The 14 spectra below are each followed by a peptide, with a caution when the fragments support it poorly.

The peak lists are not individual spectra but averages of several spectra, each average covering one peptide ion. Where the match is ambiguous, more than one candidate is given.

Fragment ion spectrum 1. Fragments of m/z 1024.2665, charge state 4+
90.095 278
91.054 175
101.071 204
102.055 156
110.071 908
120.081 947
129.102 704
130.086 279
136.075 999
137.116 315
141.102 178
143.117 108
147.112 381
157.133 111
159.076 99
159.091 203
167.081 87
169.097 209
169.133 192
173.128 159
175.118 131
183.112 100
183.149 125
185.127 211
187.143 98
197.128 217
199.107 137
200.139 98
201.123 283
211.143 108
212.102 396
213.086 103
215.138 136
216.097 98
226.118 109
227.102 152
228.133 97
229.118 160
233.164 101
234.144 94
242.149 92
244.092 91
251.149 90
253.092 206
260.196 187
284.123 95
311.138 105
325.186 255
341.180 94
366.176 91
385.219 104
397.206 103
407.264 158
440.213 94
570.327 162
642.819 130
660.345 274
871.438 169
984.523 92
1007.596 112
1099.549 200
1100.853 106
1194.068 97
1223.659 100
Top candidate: DLRQFPNIDNAYM[Oxidation]ELGTNRADAVLHDTPNILYFIK (90%)
Mods: oxidation on M13
Identified fragments:
147.112: y1
260.196: y2
407.264: y3
570.327: y4
1007.596: y8
1223.659: y10
229.118: b2
385.219: b3
660.345: b5
871.438: b7
984.523: b8
1099.549: b9
642.819: b11++
129.102: y1-H2O
130.086: y1-NH3
201.123: a2
159.076: int(GT)
199.107: int(TP)
200.139: int(NI-CO)
212.102: int(PN)
216.097: int(TN)
228.133: int(NI)
251.149: int(LH)
253.092: int(HD)
311.138: int(YF)
325.186: int(PNI)
366.176: int(LHD)
440.213: int(PNID)
101.071: Q immonium
102.055: E immonium
110.071: H immonium
120.081: F immonium
136.075: Y immonium

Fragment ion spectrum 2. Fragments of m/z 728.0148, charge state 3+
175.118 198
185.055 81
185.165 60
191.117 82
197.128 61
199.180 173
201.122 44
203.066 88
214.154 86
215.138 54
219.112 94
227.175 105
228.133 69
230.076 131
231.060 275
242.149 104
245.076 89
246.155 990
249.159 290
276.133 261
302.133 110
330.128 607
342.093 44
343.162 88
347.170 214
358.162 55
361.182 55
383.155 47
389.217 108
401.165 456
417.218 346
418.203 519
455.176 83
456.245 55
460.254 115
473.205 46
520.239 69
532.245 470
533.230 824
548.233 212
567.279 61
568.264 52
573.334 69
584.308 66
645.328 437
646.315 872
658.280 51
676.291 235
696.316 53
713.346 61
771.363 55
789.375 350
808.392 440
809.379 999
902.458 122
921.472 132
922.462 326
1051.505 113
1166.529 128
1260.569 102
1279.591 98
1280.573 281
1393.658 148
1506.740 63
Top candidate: DDVAFQIINDELYLDGN[Deamidated]AR (99%)
Mods: deamidation on N17
Identified fragments:
175.118: y1
246.155: y2
361.182: y3
418.203: y4
533.230: y5
646.315: y6
809.379: y7
922.462: y8
1051.505: y9
1166.529: y10
1280.573: y11
1393.658: y12
1506.740: y13
231.060: b2
330.128: b3
401.165: b4
548.233: b5
676.291: b6
789.375: b7
902.458: b8
1260.569: b11
383.155: b4-H2O
658.280: b6-H2O
771.363: b7-H2O
203.066: a2
302.133: a3
520.239: a5
191.117: int(AF-CO)
199.180: int(II-CO)
214.154: int(QI-CO)
219.112: int(AF)
227.175: int(II)
228.133: int(IN)
230.076: int(ND)
242.149: int(QI)
245.076: int(DE)
276.133: int(FQ)
343.162: int(IND)
347.170: int(AFQ)
358.162: int(DEL)
389.217: int(FQI)
456.245: int(IIND)
460.254: int(AFQI)

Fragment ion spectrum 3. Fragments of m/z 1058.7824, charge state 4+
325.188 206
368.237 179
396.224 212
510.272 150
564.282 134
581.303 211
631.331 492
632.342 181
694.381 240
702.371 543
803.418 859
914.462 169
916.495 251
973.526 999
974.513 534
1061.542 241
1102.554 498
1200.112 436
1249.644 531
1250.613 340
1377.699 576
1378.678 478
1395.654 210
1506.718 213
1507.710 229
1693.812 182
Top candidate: APNLGQLYGFYGNPNLDPEK[Label:2H(4)]SK[Label:2H(4)]QWEGAFEGLTAGVNWR (90%)
Mods: a SILAC label on K20 and a SILAC label on K22
Identified fragments:
631.331: y5
702.371: y6
803.418: y7
916.495: y8
973.526: y9
1102.554: y10
1249.644: y11
1377.699: y13
1506.718: y14
396.224: b4
581.303: b6
694.381: b7
914.462: b9
1061.542: b10
1395.654: b13
564.282: b6-NH3
1378.678: b13-NH3
325.188: int(PNL)
510.272: int(PNLGQ)
632.342: y5 isotope
974.513: y9 isotope
1507.710: y14 isotope

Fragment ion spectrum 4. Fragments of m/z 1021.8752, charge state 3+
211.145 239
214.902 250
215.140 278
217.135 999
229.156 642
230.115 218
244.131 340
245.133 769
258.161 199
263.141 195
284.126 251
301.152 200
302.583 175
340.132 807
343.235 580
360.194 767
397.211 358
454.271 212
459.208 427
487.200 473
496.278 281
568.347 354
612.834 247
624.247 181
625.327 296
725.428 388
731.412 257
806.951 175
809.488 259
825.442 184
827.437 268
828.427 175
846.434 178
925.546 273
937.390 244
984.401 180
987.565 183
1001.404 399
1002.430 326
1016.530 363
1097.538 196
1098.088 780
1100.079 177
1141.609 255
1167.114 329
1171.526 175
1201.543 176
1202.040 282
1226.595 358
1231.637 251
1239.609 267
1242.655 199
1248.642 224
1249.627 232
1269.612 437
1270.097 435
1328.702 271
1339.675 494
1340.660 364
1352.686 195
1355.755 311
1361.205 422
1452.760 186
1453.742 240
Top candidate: AVRGELVTVSETLQQILENHDYPQPVK (99%)
Mods: none
Identified fragments:
343.235: y3
568.347: y5
731.412: y6
846.434: y7
1097.538: y9
1226.595: y10
1339.675: y11
1452.760: y12
725.428: b7
925.546: b9
1141.609: b11
1242.655: b12
1355.755: b13
1167.114: b21++
1248.642: b22++
1361.205: b24++
229.156: y2-NH3
454.271: y4-NH3
828.427: y7-H2O
612.834: b12-H2O++
1239.609: b22-H2O++
1352.686: b24-NH3++
1340.660: y11 isotope
1453.742: y12 isotope

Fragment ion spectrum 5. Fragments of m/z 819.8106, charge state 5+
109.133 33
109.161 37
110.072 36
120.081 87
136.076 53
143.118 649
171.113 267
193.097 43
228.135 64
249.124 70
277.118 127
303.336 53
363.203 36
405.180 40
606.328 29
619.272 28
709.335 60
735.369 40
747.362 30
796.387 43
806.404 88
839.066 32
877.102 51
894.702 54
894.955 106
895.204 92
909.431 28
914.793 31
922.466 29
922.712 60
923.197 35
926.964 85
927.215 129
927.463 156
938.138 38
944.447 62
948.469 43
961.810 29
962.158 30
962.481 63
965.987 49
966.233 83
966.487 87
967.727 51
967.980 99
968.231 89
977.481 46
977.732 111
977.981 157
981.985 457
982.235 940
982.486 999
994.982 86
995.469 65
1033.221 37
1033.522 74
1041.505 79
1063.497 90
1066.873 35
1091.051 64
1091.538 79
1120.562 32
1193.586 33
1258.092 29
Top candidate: AVGYEGNAHVTIAALIEFIHTATLLHDDVVDESDM[Oxidation]RR (90%)
Mods: oxidation on M35
Identified fragments:
405.180: y6++
619.272: y10++
944.447: y16++
994.982: y17++
1063.497: y18++
709.335: y18+++
1193.586: y20++
1258.092: y21++
839.066: y21+++
938.138: y24+++
961.810: y25+++
171.113: b2
228.135: b3
143.118: a2
110.072: H immonium
120.081: F immonium
136.076: Y immonium
962.158: y25+++ isotope
962.481: y25+++ 2nd isotope
995.469: y17++ isotope

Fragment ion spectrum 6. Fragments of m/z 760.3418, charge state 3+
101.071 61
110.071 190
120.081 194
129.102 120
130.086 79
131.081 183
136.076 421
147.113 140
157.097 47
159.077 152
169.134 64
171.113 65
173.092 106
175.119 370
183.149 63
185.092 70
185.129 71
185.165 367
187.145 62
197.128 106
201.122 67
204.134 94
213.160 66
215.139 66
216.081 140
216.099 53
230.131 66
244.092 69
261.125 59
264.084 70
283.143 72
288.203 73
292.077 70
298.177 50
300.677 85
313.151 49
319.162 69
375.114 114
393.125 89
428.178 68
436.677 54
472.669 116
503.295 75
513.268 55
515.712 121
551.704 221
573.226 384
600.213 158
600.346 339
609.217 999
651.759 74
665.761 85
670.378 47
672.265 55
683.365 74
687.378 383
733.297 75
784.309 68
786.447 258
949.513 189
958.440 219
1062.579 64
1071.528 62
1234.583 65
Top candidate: C[Pyro-carbamidomethyl]M[Oxidation]TIPSDQLYLPGHDYVDR (60%)
Identified fragments:
175.119: y1
958.440: y8
1071.528: y9
1234.583: y10
101.071: Q immonium
110.071: H immonium
136.076: Y immonium

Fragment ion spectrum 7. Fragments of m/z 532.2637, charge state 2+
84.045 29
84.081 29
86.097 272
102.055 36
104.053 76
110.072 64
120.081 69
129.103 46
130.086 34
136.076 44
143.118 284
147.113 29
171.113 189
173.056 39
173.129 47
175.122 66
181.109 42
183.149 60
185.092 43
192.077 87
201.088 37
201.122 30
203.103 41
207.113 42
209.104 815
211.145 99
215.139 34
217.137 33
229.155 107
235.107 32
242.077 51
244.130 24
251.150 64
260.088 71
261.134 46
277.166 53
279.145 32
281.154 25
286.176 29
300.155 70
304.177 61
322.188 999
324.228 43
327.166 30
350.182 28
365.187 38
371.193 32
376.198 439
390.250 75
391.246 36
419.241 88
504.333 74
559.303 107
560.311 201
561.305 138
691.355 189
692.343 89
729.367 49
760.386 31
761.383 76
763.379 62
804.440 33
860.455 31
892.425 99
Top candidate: DGSIMTNGLR (99%)
Mods: none
Identified fragments:
175.122: y1
560.311: y5
691.355: y6
804.440: y7
173.056: b2
260.088: b3
242.077: b3-H2O
86.097: L/I immonium
104.053: M immonium
561.305: y5 isotope

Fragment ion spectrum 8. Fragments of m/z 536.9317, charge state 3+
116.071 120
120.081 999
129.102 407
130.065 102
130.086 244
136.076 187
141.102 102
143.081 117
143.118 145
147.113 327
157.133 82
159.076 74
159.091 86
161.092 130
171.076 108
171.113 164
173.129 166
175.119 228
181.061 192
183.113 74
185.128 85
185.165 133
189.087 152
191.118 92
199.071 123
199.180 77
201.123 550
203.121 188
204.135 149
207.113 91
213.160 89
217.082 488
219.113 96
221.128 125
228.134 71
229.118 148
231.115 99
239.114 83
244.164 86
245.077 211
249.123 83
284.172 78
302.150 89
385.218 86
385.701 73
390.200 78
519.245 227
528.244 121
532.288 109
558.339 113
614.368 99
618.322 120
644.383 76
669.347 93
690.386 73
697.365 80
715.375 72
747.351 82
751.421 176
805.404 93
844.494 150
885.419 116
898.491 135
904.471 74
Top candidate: DEFATFFHRPQTL (90%)
Mods: none
Identified fragments:
614.368: y5
751.421: y6
898.491: y7
245.077: b2
217.082: a2
120.081: F immonium

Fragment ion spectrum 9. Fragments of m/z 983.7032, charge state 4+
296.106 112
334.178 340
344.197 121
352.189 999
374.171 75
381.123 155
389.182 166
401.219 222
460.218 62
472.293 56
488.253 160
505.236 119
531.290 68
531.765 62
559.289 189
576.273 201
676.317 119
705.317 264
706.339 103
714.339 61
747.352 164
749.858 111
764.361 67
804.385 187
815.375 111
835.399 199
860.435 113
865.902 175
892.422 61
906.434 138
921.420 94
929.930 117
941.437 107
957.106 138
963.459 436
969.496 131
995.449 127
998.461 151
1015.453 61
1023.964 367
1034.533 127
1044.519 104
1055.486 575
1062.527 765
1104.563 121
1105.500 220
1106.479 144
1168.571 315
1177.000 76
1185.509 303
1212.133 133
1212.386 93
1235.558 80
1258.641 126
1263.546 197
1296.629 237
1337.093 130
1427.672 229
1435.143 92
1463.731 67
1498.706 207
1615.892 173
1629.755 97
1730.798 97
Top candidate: APQYVFEAGVPVFGVC[Carbamidomethyl]YGMQ[Deamidated]TMAMQLGGHVEASNER (98%)
Mods: carbamidomethylation on C16 and deamidation on Q20
Identified fragments:
505.236: y4
576.273: y5
705.317: y6
804.385: y7
941.437: y8
998.461: y9
1055.486: y10
1168.571: y11
1296.629: y12
1427.672: y13
714.339: y13++
1498.706: y14
749.858: y14++
1629.755: y15
815.375: y15++
1730.798: y16
865.902: y16++
460.218: b4
559.289: b5
835.399: b7
906.434: b8
963.459: b9
1062.527: b10
1258.641: b12
921.420: y17-H2O++
1015.453: y19-H2O++
1177.000: y21-H2O++
1044.519: b10-H2O
531.290: a5
1034.533: a10
344.197: int(PVF)
381.123: int(C[Carbamidomethyl]YG)
389.182: int(PQY)
401.219: int(PVFG)
488.253: int(PQYV)
764.361: int(PQYVFE)

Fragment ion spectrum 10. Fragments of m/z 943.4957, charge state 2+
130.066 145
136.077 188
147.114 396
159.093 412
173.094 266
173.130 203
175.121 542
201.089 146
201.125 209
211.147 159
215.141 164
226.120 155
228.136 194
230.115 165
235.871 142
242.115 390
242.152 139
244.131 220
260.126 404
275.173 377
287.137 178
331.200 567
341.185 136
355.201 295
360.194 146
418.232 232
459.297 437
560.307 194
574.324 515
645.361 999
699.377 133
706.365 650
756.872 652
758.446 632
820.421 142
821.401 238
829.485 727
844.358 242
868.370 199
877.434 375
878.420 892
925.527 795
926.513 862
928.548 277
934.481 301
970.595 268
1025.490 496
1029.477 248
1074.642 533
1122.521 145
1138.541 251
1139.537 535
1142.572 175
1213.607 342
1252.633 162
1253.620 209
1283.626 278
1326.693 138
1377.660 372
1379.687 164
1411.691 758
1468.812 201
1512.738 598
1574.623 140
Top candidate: ASQMFDHVILAIAASPSK (99%)
Mods: none
Identified fragments:
147.114: y1
331.200: y3
418.232: y4
560.307: y6
970.595: y10
287.137: b3
1029.477: b9
1142.572: b10
1213.607: b11
1326.693: b12
699.377: b13++

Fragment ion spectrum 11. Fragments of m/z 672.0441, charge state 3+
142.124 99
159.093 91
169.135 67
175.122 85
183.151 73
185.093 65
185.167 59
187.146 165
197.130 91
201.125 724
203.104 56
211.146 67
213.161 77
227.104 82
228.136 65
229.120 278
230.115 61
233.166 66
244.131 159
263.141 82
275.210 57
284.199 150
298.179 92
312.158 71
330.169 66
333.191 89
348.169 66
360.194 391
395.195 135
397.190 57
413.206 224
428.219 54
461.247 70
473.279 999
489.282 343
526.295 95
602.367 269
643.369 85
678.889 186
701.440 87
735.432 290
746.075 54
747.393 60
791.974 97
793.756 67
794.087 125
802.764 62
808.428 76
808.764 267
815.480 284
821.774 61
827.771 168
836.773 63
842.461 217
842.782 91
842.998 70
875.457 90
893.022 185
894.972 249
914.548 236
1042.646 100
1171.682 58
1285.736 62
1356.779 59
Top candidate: DITTILAN[Deamidated]EKVNVLGVASR (99%)
Mods: deamidation on N8
Identified fragments:
175.122: y1
333.191: y3
489.282: y5
602.367: y6
701.440: y7
815.480: y8
914.548: y9
1042.646: y10
1171.682: y11
842.998: y16++
229.120: b2
330.169: b3
312.158: b3-H2O
413.206: b4-H2O
526.295: b5-H2O
201.125: a2
228.136: int(GVA)

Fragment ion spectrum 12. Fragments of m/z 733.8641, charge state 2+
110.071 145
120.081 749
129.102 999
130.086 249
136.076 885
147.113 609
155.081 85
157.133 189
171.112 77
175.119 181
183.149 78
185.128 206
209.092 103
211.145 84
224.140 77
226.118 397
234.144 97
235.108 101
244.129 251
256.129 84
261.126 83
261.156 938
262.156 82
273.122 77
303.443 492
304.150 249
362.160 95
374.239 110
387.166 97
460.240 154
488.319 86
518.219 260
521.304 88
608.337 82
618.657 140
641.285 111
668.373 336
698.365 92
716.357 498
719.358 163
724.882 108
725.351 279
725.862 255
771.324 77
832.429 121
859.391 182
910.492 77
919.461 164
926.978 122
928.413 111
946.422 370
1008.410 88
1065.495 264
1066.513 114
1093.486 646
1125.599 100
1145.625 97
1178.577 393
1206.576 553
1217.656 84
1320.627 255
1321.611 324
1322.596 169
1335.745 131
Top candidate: C[Pyro-carbamidomethyl]LNNRFASFINK (99%)
Mods: cyclised carbamidomethylation on C1
Identified fragments:
147.113: y1
261.156: y2
374.239: y3
521.304: y4
608.337: y5
641.285: b5
859.391: b7
946.422: b8
1093.486: b9
1206.576: b10
1320.627: b11
129.102: y1-H2O
130.086: y1-NH3
244.129: y2-NH3
771.324: b6-NH3
928.413: b8-H2O
1065.495: a9
1178.577: a10
725.351: precursor-NH3++
120.081: F immonium
262.156: y2 isotope
725.862: precursor-NH3++ isotope
1066.513: a9 isotope
1321.611: b11 isotope
1322.596: b11 2nd isotope

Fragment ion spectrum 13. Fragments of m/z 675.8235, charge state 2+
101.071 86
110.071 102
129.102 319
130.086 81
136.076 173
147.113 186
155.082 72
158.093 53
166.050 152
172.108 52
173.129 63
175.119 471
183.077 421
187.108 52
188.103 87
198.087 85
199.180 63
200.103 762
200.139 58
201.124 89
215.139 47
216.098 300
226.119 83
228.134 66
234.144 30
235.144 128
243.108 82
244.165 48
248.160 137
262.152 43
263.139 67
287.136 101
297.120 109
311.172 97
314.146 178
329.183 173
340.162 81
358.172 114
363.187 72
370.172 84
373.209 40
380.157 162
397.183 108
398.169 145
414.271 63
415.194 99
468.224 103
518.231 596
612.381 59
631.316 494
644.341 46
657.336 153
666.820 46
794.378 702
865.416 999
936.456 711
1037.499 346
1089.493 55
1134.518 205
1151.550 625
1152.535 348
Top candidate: AQNTAAYIGNGDR (99%)
Mods: none
Identified fragments:
175.119: y1
518.231: y5
631.316: y6
794.378: y7
865.416: y8
936.456: y9
1037.499: y10
1151.550: y11
200.103: b2
314.146: b3
415.194: b4
158.093: y1-NH3
1134.518: y11-NH3
183.077: b2-NH3
297.120: b3-NH3
397.183: b4-H2O
398.169: b4-NH3
468.224: b5-H2O
172.108: a2
666.820: precursor-H2O++
188.103: int(NT-CO)
198.087: int(NT-H2O)
216.098: int(NT)
243.108: int(QN)
287.136: int(NTA)
358.172: int(NTAA)
101.071: Q immonium
136.076: Y immonium
1152.535: y11 isotope

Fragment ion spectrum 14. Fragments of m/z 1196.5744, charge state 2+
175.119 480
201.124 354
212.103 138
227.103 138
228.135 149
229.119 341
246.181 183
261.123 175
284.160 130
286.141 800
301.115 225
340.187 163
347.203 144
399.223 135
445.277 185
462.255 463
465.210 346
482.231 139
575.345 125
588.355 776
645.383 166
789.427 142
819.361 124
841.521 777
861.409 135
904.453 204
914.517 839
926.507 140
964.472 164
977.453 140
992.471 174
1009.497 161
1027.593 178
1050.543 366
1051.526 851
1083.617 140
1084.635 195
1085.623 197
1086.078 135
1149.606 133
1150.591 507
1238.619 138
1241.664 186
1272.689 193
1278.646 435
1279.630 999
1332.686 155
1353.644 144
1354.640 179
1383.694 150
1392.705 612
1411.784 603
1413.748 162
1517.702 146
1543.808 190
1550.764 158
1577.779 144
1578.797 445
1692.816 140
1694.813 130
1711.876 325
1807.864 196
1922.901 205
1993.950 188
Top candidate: DLGIADNDWIEVFN[Deamidated]SNGALTAR (65%); alternatively DLGIADNDWIEVFNSN[Deamidated]GALTAR (35%)
Identified fragments (first sequence):
175.119: y1
347.203: y3
588.355: y6
789.427: y8
904.453: y9
1051.526: y10
1150.591: y11
1279.630: y12
1392.705: y13
1578.797: y14
1807.864: y16
1922.901: y17
1993.950: y18
229.119: b2
286.141: b3
399.223: b4
201.124: a2
301.115: int(ADN)

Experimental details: The sample is from Escherichia coli. MS/MS fragmentation: HCD.